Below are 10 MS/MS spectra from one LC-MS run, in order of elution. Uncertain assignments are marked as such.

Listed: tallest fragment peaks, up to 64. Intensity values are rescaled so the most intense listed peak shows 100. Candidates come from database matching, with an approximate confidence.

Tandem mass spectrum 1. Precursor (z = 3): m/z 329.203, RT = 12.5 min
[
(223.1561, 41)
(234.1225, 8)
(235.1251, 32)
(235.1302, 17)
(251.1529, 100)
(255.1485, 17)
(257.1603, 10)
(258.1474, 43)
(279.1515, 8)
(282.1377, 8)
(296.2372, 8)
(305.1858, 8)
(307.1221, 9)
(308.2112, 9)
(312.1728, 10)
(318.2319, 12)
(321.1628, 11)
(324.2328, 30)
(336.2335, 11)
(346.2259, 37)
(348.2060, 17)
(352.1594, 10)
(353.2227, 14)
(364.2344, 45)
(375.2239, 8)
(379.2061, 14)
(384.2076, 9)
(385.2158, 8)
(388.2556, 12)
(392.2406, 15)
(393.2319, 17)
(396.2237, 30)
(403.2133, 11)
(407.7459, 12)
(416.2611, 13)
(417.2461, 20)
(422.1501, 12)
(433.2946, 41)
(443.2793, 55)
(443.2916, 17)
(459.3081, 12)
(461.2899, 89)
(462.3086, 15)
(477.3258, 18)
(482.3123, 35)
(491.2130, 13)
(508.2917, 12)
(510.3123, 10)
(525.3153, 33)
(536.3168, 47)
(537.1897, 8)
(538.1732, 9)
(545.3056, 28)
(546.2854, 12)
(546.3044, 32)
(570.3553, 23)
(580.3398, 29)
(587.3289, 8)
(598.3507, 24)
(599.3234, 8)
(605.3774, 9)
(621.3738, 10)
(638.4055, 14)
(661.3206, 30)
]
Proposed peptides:
1. HPLLHIQK 25%
2. anything else 75%
Peak labels:
[
(223.1561, 41) = unknown
(234.1225, 8) = unknown
(235.1251, 32) = b2
(235.1302, 17) = unknown
(251.1529, 100) = unknown
(255.1485, 17) = unknown
(257.1603, 10) = y2-H2O
(258.1474, 43) = y2-NH3
(279.1515, 8) = unknown
(282.1377, 8) = unknown
(296.2372, 8) = unknown
(305.1858, 8) = unknown
(307.1221, 9) = unknown
(308.2112, 9) = unknown
(312.1728, 10) = unknown
(318.2319, 12) = unknown
(321.1628, 11) = unknown
(324.2328, 30) = int PLL
(336.2335, 11) = unknown
(346.2259, 37) = unknown
(348.2060, 17) = b3
(352.1594, 10) = unknown
(353.2227, 14) = unknown
(364.2344, 45) = int LLH
(375.2239, 8) = unknown
(379.2061, 14) = unknown
(384.2076, 9) = unknown
(385.2158, 8) = unknown
(388.2556, 12) = y3
(392.2406, 15) = unknown
(393.2319, 17) = unknown
(396.2237, 30) = unknown
(403.2133, 11) = unknown
(407.7459, 12) = unknown
(416.2611, 13) = y7-NH3^2
(417.2461, 20) = unknown
(422.1501, 12) = unknown
(433.2946, 41) = a4
(443.2793, 55) = b4-H2O
(443.2916, 17) = unknown
(459.3081, 12) = unknown
(461.2899, 89) = b4
(462.3086, 15) = unknown
(477.3258, 18) = unknown
(482.3123, 35) = unknown
(491.2130, 13) = unknown
(508.2917, 12) = y4-NH3
(510.3123, 10) = unknown
(525.3153, 33) = y4
(536.3168, 47) = unknown
(537.1897, 8) = unknown
(538.1732, 9) = unknown
(545.3056, 28) = unknown
(546.2854, 12) = unknown
(546.3044, 32) = unknown
(570.3553, 23) = a5
(580.3398, 29) = b5-H2O
(587.3289, 8) = unknown
(598.3507, 24) = b5
(599.3234, 8) = unknown
(605.3774, 9) = unknown
(621.3738, 10) = y5-NH3
(638.4055, 14) = y5
(661.3206, 30) = unknown
]

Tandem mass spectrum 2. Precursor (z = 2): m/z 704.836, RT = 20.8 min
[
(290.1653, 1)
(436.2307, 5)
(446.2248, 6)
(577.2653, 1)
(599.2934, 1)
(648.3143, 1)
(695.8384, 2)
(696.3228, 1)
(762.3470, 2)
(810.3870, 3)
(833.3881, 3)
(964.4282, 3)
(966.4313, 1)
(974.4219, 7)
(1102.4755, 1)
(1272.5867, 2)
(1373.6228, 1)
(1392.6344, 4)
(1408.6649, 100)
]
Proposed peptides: none found

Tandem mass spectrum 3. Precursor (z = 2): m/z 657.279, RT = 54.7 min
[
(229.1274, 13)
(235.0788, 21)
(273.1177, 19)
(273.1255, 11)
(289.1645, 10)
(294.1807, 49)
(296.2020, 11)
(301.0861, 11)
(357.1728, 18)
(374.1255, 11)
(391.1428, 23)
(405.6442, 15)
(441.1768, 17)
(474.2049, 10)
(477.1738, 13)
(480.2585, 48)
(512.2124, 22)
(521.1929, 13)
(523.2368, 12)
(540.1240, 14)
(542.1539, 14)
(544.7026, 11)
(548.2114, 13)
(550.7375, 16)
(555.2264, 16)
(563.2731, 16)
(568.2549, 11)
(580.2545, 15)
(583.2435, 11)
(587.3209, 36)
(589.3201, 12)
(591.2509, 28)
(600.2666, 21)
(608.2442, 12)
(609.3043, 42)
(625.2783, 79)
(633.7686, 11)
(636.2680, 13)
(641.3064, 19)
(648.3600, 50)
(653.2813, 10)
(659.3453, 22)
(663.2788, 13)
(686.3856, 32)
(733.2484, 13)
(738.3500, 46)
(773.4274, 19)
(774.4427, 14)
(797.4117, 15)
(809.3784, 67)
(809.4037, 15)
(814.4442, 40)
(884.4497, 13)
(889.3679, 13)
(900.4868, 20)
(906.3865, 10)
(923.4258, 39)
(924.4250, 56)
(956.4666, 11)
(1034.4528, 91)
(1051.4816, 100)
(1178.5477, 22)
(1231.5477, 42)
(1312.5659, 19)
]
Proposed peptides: not identified

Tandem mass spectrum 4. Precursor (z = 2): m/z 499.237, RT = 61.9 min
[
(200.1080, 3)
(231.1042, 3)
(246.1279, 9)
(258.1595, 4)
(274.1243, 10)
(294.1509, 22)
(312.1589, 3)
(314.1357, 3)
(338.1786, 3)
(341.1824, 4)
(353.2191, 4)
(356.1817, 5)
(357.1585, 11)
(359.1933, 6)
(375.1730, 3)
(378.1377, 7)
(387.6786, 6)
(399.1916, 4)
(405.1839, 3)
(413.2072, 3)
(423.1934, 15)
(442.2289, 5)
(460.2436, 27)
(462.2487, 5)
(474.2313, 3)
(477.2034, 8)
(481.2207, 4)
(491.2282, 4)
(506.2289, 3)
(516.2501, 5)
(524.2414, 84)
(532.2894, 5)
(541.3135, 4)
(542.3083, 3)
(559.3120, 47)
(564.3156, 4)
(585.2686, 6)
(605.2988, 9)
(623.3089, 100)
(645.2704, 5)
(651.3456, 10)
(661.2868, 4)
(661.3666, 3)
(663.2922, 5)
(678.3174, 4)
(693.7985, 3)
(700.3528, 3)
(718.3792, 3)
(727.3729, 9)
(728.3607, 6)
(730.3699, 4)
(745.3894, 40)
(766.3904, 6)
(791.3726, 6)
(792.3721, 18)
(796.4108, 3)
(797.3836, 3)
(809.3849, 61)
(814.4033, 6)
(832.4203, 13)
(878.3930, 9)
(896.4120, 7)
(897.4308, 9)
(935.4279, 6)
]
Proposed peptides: no peptide assigned

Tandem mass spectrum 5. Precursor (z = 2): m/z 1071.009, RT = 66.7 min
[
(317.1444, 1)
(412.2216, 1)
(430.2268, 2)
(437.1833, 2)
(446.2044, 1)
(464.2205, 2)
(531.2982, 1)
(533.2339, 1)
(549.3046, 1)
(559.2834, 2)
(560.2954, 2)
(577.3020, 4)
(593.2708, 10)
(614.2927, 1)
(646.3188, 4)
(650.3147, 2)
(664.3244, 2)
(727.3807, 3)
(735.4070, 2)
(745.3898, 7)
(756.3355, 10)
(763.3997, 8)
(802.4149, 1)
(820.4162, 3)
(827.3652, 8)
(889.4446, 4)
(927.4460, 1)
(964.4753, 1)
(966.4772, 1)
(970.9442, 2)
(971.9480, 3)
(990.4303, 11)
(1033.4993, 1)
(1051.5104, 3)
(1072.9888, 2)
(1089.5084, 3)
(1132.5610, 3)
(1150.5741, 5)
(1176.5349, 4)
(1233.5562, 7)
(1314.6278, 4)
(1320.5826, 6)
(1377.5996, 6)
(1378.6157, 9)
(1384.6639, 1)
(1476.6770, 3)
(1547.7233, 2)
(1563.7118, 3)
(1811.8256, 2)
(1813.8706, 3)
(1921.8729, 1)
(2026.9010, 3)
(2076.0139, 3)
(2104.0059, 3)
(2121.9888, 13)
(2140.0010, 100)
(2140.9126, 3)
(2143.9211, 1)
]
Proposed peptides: not identified
Seems to contain ions of: ISGATFSVGSGSVYAYGVM[Oxidation]DR/2 at m/z 1070.51, with b5 430.2268, y3 437.1833, b6 577.3020, y5 593.2708, y6 756.3355, b8 763.3997, b9 820.4162, b11 964.4753, y8 990.4303, b12 1051.5104, y9 1089.5084, b13 1150.5741, y10 1176.5349, y11 1233.5562, y12 1320.5826, y14 1476.6770, y15 1563.7118, y17 1811.8256

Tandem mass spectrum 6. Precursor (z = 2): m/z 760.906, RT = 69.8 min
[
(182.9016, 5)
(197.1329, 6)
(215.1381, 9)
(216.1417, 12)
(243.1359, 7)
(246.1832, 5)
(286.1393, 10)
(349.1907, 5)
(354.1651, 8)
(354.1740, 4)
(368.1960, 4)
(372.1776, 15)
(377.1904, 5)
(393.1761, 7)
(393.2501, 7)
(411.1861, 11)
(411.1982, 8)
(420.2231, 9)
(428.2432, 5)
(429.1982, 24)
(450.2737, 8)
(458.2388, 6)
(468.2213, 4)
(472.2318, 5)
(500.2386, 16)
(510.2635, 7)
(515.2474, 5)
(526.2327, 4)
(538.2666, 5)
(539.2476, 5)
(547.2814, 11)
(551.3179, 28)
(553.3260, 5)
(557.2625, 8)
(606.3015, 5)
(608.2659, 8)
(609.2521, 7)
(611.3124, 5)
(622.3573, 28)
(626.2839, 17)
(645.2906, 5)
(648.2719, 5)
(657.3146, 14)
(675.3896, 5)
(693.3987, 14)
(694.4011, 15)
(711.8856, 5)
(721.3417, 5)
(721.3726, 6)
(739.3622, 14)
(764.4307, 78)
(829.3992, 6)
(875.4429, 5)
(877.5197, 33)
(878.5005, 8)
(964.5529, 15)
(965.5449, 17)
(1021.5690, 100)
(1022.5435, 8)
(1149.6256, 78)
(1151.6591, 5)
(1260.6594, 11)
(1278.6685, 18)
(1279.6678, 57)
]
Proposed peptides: unidentified

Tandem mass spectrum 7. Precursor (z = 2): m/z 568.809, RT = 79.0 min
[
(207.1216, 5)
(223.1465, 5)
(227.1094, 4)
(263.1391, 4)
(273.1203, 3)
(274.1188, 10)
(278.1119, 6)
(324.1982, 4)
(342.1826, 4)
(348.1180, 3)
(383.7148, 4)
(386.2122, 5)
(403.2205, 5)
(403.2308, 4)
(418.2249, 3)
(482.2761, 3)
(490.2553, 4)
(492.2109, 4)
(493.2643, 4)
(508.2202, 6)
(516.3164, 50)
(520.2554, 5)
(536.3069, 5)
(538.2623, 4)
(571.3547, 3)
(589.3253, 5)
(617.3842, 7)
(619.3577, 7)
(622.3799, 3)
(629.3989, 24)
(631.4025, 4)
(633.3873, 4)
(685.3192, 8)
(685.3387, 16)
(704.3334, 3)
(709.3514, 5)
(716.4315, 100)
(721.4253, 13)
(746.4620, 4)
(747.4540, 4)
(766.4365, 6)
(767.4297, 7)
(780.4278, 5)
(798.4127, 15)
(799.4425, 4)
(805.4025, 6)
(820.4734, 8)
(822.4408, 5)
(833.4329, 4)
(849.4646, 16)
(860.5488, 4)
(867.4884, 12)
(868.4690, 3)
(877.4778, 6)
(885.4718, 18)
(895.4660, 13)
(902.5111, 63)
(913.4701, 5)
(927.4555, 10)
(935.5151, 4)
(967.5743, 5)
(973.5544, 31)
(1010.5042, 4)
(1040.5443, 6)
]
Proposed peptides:
1. YAWSILLDR 98%
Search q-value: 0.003
Protein: Dipeptidyl peptidase 8 (DPP8, Q6V1X1)
Taxon: Homo sapiens
Peak labels:
[
(207.1216, 5) = unknown
(223.1465, 5) = unknown
(227.1094, 4) = unknown
(263.1391, 4) = unknown
(273.1203, 3) = y2-NH3
(274.1188, 10) = int WS
(278.1119, 6) = unknown
(324.1982, 4) = unknown
(342.1826, 4) = unknown
(348.1180, 3) = unknown
(383.7148, 4) = unknown
(386.2122, 5) = unknown
(403.2205, 5) = unknown
(403.2308, 4) = y3
(418.2249, 3) = unknown
(482.2761, 3) = unknown
(490.2553, 4) = unknown
(492.2109, 4) = unknown
(493.2643, 4) = unknown
(508.2202, 6) = b4
(516.3164, 50) = y4
(520.2554, 5) = unknown
(536.3069, 5) = unknown
(538.2623, 4) = unknown
(571.3547, 3) = unknown
(589.3253, 5) = unknown
(617.3842, 7) = unknown
(619.3577, 7) = unknown
(622.3799, 3) = unknown
(629.3989, 24) = y5
(631.4025, 4) = unknown
(633.3873, 4) = unknown
(685.3192, 8) = unknown
(685.3387, 16) = unknown
(704.3334, 3) = unknown
(709.3514, 5) = unknown
(716.4315, 100) = y6
(721.4253, 13) = unknown
(746.4620, 4) = unknown
(747.4540, 4) = unknown
(766.4365, 6) = unknown
(767.4297, 7) = unknown
(780.4278, 5) = unknown
(798.4127, 15) = unknown
(799.4425, 4) = unknown
(805.4025, 6) = unknown
(820.4734, 8) = unknown
(822.4408, 5) = unknown
(833.4329, 4) = unknown
(849.4646, 16) = unknown
(860.5488, 4) = unknown
(867.4884, 12) = unknown
(868.4690, 3) = unknown
(877.4778, 6) = unknown
(885.4718, 18) = unknown
(895.4660, 13) = unknown
(902.5111, 63) = y7
(913.4701, 5) = unknown
(927.4555, 10) = unknown
(935.5151, 4) = unknown
(967.5743, 5) = unknown
(973.5544, 31) = y8
(1010.5042, 4) = unknown
(1040.5443, 6) = unknown
]

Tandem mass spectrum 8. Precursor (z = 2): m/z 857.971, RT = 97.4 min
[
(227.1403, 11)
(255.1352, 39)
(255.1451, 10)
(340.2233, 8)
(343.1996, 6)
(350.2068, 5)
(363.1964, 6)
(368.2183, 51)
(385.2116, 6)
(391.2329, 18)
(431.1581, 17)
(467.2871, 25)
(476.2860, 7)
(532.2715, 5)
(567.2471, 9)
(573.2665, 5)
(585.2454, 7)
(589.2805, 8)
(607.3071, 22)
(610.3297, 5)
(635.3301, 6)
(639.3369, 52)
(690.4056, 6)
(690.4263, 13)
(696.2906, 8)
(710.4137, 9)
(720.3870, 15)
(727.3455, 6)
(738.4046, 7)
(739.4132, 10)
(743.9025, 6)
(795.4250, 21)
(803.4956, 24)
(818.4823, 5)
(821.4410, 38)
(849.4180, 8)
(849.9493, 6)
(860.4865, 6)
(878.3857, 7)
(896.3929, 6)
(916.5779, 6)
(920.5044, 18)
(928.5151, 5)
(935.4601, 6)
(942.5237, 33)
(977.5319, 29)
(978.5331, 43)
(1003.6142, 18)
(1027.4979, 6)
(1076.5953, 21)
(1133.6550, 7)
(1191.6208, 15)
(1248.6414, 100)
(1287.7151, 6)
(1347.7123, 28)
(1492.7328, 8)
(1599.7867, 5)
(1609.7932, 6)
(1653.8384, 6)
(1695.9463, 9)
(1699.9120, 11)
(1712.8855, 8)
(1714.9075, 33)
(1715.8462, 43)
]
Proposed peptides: none found

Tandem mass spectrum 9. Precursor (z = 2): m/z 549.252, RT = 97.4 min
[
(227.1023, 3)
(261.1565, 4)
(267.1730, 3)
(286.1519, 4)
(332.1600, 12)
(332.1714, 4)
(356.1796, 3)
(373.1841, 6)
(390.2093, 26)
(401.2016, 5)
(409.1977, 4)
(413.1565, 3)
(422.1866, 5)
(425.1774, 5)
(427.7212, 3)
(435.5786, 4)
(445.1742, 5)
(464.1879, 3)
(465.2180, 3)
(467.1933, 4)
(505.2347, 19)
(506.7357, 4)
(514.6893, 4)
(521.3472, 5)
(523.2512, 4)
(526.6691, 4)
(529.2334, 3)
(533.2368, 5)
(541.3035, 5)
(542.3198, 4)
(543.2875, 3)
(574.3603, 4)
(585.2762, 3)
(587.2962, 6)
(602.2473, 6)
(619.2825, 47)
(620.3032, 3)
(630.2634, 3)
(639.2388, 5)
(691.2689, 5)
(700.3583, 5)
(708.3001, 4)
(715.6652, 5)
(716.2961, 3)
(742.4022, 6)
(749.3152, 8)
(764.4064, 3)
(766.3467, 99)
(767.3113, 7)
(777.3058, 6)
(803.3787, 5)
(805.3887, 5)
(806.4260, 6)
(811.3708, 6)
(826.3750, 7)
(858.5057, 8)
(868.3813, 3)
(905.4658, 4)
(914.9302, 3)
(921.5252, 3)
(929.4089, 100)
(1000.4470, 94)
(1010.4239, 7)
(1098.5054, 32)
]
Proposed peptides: no peptide assigned

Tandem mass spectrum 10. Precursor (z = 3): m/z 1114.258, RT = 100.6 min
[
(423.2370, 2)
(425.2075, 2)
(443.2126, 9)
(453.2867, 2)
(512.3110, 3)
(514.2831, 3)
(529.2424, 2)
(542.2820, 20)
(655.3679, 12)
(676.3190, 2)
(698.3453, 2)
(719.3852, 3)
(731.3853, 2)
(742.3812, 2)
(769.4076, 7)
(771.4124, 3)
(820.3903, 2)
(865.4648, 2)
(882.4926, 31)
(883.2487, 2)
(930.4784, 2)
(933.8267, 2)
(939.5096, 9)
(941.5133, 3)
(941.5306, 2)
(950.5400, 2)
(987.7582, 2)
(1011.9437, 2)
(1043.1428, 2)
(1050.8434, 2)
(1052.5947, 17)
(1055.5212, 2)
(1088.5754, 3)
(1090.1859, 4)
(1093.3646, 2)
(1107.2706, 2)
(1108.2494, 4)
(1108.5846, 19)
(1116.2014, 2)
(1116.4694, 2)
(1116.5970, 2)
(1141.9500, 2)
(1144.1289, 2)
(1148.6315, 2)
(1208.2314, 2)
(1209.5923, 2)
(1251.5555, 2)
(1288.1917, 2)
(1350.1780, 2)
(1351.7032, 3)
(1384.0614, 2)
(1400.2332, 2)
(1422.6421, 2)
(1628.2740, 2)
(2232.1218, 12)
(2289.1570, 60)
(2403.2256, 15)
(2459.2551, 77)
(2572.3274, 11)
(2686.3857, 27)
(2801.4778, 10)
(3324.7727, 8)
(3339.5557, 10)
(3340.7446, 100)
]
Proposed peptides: unknown

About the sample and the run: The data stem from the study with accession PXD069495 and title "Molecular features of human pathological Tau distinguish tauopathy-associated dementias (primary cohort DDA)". Sampled organism(s): Homo sapiens. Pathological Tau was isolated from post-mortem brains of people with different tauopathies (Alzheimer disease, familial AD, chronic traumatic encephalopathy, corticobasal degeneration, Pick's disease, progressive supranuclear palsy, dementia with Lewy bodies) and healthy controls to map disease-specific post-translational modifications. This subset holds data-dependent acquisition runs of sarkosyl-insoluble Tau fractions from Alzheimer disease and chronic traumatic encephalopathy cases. Enzyme used for proteolysis: trypsin. Mass spectrometer used: timsTOF Pro.